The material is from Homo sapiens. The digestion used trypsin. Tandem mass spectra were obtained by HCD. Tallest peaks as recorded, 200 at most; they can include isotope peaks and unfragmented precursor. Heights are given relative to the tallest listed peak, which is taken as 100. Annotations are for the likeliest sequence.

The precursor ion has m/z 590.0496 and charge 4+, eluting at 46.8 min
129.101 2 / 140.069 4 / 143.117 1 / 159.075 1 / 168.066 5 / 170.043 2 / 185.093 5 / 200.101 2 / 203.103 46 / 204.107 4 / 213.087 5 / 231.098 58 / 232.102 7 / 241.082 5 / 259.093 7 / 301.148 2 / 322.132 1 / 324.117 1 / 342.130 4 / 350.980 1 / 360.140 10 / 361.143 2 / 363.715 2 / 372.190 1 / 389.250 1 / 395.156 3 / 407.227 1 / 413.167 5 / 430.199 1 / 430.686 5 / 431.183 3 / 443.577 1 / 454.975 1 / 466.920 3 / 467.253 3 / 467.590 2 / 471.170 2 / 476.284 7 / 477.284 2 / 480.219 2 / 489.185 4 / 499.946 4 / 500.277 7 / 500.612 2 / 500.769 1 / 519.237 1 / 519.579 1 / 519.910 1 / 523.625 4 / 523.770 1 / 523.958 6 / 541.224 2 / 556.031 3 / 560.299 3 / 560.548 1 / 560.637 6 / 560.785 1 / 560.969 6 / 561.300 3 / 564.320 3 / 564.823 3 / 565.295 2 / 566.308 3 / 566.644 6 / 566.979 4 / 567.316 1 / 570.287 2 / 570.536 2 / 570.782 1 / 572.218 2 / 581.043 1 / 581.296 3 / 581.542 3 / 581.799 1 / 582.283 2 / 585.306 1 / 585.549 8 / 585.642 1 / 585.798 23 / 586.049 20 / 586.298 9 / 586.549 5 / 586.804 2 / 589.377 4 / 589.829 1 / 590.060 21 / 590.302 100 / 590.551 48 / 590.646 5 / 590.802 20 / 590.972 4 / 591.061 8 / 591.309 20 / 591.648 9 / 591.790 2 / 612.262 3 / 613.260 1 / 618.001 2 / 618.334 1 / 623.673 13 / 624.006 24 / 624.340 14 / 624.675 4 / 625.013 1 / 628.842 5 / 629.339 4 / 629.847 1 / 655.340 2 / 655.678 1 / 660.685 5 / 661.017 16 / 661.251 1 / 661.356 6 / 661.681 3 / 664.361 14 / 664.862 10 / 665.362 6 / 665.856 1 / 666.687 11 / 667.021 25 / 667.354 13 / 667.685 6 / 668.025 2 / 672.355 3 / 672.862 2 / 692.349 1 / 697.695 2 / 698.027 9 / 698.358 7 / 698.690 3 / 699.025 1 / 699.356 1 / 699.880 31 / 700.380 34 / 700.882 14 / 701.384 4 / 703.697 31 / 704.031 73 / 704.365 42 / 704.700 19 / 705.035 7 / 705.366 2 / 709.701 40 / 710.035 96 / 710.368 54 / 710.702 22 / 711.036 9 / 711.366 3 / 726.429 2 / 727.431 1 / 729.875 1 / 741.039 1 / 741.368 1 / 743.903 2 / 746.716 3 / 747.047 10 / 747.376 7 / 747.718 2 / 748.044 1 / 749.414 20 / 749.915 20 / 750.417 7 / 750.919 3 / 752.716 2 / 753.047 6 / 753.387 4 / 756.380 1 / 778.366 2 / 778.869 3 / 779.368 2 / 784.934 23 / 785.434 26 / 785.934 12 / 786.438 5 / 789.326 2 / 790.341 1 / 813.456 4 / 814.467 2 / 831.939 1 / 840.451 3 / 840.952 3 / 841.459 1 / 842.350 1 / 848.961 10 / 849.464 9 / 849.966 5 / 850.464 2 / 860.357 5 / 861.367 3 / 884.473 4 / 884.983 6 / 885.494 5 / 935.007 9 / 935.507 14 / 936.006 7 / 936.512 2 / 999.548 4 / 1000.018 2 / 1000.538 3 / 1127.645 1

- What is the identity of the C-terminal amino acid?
  R, arginine.

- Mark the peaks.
  int(AQ) 200.10; a2+ 203.10; a2+ 13C 204.11; b2-H2O+ 213.09; b2+ 231.10; b2+ 13C 232.10; int(EE-H2O) 241.08; int(EE) 259.09; b3-H2O+ 342.13; b3+ 360.14; b3+ 13C 361.14; y6++ 363.72; int(TAQA) 372.19; y3+ 389.25; y7++ 407.23; y12+++ 466.92; y12+++ 13C 467.25; y12+++ 13C2 467.59; b4-H2O+ 471.17; y4+ 476.28; y4+ 13C 477.28; b4+ 489.19; y13+++ 499.95; y8++ 500.28; y14+++ 523.63; y14+++ 13C 523.96; y9++ 564.32; y9++ 13C 564.82; y15+++ 566.31; y15+++ 13C 566.64; y15+++ 13C2 566.98; y15+++ 13C3 567.32; b5-H2O+ 572.22; p-H2O++++ 585.55; p-NH3++++ 585.80; p-NH3++++ 13C 586.05; p-NH3++++ 13C2 586.30; p-NH3++++ 13C3 586.55; y17+++ 623.67; y17+++ 13C 624.01; y17+++ 13C2 624.34; y17+++ 13C3 624.68; y10++ 628.84; y10++ 13C 629.34; y11++ 664.36; y11++ 13C 664.86; y11++ 13C2 665.36; y18+++ 666.69; y18+++ 13C 667.02; y18+++ 13C2 667.35; y18+++ 13C3 667.69; y12++ 699.88; y12++ 13C 700.38; y12++ 13C2 700.88; y12++ 13C3 701.38; y19+++ 709.70; y19+++ 13C 710.04; y19+++ 13C2 710.37; y19+++ 13C3 710.70; y6+ 726.43; y6+ 13C 727.43; y13++ 749.41; y13++ 13C 749.92; y13++ 13C2 750.42; y13++ 13C3 750.92; y20+++ 752.72; y14++ 784.93; y14++ 13C 785.43; y14++ 13C2 785.93; y14++ 13C3 786.44; b7+ 789.33; y7+ 813.46; y15-NH3++ 840.45; y15-NH3++ 13C 840.95; y15-NH3++ 13C2 841.46; b8-H2O+ 842.35; y15++ 848.96; y15++ 13C 849.46; y15++ 13C2 849.97; y15++ 13C3 850.46; b8+ 860.36; b8+ 13C 861.37; y16++ 884.47; y17++ 935.01; y17++ 13C 935.51; y17++ 13C2 936.01; y17++ 13C3 936.51; y8+ 999.55; y9+ 1127.65

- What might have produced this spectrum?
  1. TEEETAQAVAAEKWSHLSLTR 0.99